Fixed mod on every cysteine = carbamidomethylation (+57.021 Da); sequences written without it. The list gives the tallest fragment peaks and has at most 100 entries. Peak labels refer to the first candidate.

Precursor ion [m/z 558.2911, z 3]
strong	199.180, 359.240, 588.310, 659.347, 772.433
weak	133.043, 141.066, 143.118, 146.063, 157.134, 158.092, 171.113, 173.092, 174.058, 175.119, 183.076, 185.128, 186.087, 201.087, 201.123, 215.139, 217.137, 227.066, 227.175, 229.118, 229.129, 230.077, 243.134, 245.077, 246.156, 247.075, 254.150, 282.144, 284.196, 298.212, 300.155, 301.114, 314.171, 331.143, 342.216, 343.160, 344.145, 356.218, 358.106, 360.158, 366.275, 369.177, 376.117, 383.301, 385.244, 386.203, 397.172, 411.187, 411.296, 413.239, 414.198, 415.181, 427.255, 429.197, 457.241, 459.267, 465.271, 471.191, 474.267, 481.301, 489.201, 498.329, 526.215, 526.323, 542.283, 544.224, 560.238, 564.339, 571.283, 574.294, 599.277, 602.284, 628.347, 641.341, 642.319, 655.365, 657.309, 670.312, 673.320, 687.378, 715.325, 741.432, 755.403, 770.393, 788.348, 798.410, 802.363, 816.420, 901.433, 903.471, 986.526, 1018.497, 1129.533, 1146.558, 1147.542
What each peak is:
m/z 175.119: y1 +R
m/z 246.156: y2 +A
m/z 359.240: y3 +I
m/z 474.267: y4 +D
m/z 588.310: y5 +N
m/z 659.347: y6 +A
m/z 772.433: y7 +L
m/z 903.471: y8 +M
m/z 1018.497: y9 +D
m/z 1147.542: y10 +E
m/z 227.175: b2 +LL
m/z 356.218: b3 +E
m/z 427.255: b4 +A
m/z 526.323: b5 +V
m/z 655.365: b6 +E
m/z 770.393: b7 +D
m/z 901.433: b8 +M
m/z 158.092: y1-NH3
m/z 229.129: y2-NH3
m/z 342.216: y3-NH3
m/z 457.241: y4-NH3
m/z 571.283: y5-NH3
m/z 641.341: y6-H2O
m/z 642.319: y6-NH3
m/z 755.403: y7-NH3
m/z 1129.533: y10-H2O
m/z 199.180: a2
m/z 498.329: a5
m/z 143.118: int AV-CO
m/z 157.134: int LA-CO
m/z 171.113: int AV
m/z 173.092: int EA-CO
m/z 183.076: int EA-H2O
m/z 185.128: int LA
m/z 186.087: int AN
m/z 201.087: int EA
m/z 201.123: int VE-CO
m/z 215.139: int LE-CO
m/z 227.066: int ED-H2O
m/z 229.118: int VE
m/z 230.077: int ND
m/z 243.134: int LE
m/z 245.077: int ED
m/z 247.075: int DM
m/z 282.144: int EAV-H2O
m/z 300.155: int EAV
m/z 301.114: int AND
m/z 314.171: int LEA
m/z 343.160: int NDI
m/z 344.145: int VED
m/z 358.106: int EDM-H2O
m/z 360.158: int DML
m/z 376.117: int EDM
m/z 413.239: int LEAV
m/z 414.198: int LAND
m/z 415.181: int AVED
m/z 429.197: int EAVE
m/z 489.201: int EDML
Best match: LLEAVEDMLANDIAR, 99%
Molecular formula: C71H121N19O25S
Calculated mass: 1671.8502 Da
Precursor error: +0.8 ppm
Matched intensity: 79%
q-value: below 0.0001
Protein match: EH domain-containing protein 1 (ehd1a, A0A8C4GNZ1)
Species: Dicentrarchus labrax
Measured neutral mass: 1671.851 Da

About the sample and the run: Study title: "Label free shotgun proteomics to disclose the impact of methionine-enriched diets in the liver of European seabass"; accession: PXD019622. Taxonomy: Dicentrarchus labrax. Sample details: material: liver; time: 85 days of feeding. The digestion used trypsin. Spectra were acquired on Q Exactive.